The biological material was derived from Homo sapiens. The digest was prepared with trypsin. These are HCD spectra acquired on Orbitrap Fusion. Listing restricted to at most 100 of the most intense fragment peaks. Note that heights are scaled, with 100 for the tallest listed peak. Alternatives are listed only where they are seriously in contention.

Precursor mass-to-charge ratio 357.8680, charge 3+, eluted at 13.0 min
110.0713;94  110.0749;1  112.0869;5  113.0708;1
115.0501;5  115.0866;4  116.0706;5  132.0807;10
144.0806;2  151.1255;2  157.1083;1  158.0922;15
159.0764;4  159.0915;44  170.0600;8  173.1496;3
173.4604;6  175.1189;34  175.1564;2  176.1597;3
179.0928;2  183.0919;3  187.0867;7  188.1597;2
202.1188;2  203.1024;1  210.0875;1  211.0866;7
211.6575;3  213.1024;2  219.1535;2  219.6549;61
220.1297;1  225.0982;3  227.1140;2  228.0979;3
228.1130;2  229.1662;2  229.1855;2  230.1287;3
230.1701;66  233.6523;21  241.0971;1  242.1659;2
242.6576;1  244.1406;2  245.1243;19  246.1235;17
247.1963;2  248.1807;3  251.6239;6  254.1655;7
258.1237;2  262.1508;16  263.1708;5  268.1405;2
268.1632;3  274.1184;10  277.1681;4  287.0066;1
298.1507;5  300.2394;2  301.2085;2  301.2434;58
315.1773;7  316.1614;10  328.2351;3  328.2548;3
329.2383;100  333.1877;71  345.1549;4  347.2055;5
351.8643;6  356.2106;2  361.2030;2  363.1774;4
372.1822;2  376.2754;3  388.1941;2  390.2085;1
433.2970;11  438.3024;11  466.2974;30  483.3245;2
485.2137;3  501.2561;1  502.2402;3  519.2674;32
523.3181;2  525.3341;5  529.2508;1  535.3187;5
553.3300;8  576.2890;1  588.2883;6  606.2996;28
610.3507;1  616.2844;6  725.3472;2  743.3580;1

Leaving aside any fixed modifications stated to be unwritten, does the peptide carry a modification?
Yes, list a TMT 6/10/11-plex tag on the N-terminus.

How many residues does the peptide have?
7 residues.

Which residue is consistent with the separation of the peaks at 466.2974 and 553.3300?
A difference of 87.0326 is observed; it matches serine (S), residue mass 87.0320.

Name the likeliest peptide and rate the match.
{"(tmt)-VHSWASR": 0.99}

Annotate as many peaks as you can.
329.2383 [b(1)]; 110.0713 [imm H]; 333.1877 [y(3)]; 230.1701 [cleaved tag]; 301.2434 [a(1)]; 159.0915 [imm W]; 175.1189 [y(1)]; 519.2674 [y(4)]; 466.2974 [b(2)]; 606.2996 [y(5)]; 233.6523 [b(2)++]; 245.1243 [y(2)-NH3]; 246.1235 [internal SW-CO]; 262.1508 [y(2)]; 158.0922 [y(1)-NH3]; 438.3024 [a(2)]; 316.1614 [y(3)-NH3]; 274.1184 [internal SW]; 553.3300 [b(3)]; 315.1773 [y(3)-H2O]; 251.6239 [y(4)-NH3++]; 351.8643 [p-H2O+++]; 588.2883 [y(5)-H2O]; 525.3341 [a(3)]; 535.3187 [b(3)-H2O]; 112.0869 [imm R-NH3]; 363.1774 [y(6)-H2O++]; 277.1681 [b(3)++]; 159.0764 [internal AS]; 345.1549 [internal SWA]; 230.1287 [internal WA-CO]; 502.2402 [y(4)-NH3]; 268.1632 [b(3)-H2O++]; 225.0982 [internal HS]; 258.1237 [internal WA]; 725.3472 [y(6)-H2O]; 361.2030 [b(4)-H2O++]; 244.1406 [y(2)-H2O]; 372.1822 [y(6)++]; 501.2561 [y(4)-H2O]; 157.1083 [y(1)-H2O]; 743.3580 [y(6)]

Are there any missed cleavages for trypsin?
No, none.

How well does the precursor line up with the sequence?
Calculation gives m/z 357.8681, hence an error of -0.2 ppm.

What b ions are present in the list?
b1, b2 and b3.